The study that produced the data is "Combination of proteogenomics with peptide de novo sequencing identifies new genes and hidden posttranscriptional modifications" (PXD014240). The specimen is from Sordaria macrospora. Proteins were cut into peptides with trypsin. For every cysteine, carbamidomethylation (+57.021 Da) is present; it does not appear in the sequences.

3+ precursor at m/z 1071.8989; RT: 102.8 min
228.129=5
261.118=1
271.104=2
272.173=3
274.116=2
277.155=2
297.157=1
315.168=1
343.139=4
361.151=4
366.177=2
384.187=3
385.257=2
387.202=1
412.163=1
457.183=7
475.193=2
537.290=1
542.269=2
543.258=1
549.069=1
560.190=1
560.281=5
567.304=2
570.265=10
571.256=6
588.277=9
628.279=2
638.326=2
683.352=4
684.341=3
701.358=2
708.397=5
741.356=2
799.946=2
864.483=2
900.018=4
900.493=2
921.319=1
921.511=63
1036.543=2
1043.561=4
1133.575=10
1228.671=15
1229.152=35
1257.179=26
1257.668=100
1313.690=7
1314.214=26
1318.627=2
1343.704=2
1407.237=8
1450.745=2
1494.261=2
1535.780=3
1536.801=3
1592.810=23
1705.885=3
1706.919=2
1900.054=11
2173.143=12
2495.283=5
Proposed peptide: INSSWIGPWSWTSIVRPIPN[+0.9840]GGVPPEIPR (firm, 99%)
PTMs: deamidation on N20
Chemical formula: C150H225N39O40
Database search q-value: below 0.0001
From protein: Uncharacterized protein (SMACR_07916, A0A8S8ZU38)
Species: Sordaria macrospora
Residues whose order the peaks leave open: I1-S3, S4-W5, P8-W9, S13-I14, V15-I18, G22-V23, P24-E26, P28-R29
Fragment matches: [(272.173, "y2"), (385.257, "y3"), (708.397, "y6"), (864.483, "y8"), (921.511, "y9"), (1036.543, "y10"), (1133.575, "y11"), (567.304, "y11²⁺"), (799.946, "y15²⁺"), (900.018, "y17²⁺"), (1900.054, "y18"), (1043.561, "y19²⁺"), (2173.143, "y20"), (1228.671, "y22²⁺"), (1257.179, "y23²⁺"), (1313.690, "y24²⁺"), (315.168, "b3"), (588.277, "b5"), (701.358, "b6"), (2495.283, "y23-H2O"), (297.157, "b3-H2O"), (384.187, "b4-H2O"), (570.265, "b5-H2O"), (571.256, "b5-NH3"), (683.352, "b6-H2O"), (684.341, "b6-NH3"), (741.356, "b7-NH3"), (560.281, "a5"), (274.116, "int. SW"), (343.139, "int. SSW-H2O"), (361.151, "int. SSW"), (387.202, "int. SWI"), (475.193, "int. NSSW")]